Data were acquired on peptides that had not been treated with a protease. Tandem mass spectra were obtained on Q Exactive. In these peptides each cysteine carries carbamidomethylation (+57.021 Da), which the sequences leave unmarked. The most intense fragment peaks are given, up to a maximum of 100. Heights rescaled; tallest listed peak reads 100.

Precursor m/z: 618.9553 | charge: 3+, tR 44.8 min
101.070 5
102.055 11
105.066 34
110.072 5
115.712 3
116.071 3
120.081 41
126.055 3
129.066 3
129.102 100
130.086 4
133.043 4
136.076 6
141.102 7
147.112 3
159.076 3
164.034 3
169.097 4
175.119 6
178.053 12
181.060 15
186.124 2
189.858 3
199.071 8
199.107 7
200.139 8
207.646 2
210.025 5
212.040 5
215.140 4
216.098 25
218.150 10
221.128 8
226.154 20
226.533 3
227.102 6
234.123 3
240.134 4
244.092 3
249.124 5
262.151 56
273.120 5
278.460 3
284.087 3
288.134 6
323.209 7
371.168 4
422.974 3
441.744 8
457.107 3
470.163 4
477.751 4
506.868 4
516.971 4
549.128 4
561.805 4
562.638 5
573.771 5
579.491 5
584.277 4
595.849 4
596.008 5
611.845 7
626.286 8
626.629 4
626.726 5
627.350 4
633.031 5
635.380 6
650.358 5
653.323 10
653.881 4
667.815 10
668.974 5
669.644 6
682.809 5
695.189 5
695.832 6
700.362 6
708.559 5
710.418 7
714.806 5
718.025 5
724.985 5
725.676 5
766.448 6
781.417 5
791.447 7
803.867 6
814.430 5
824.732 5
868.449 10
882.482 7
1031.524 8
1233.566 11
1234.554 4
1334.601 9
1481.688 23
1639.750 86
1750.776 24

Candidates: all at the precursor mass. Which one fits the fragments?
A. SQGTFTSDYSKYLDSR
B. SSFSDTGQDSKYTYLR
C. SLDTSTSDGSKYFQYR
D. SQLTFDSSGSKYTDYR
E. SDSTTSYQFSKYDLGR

A fits best.

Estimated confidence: confident, 99%
Peak labels: 1639.75 y14 | 262.15 y2 | 120.08 F immonium | 216.10 b2 | 1750.78 y15-NH3 | 1481.69 y12 | 1233.57 y10 | 667.82 y11^2+ | 868.45 y7 | 653.32 y5 | 1334.60 y11 | 1031.52 y8 | 199.07 b2-NH3 | 175.12 y1 | 136.08 Y immonium | 573.77 y9^2+ | 273.12 b3 | 781.42 y6 | 101.07 Q immonium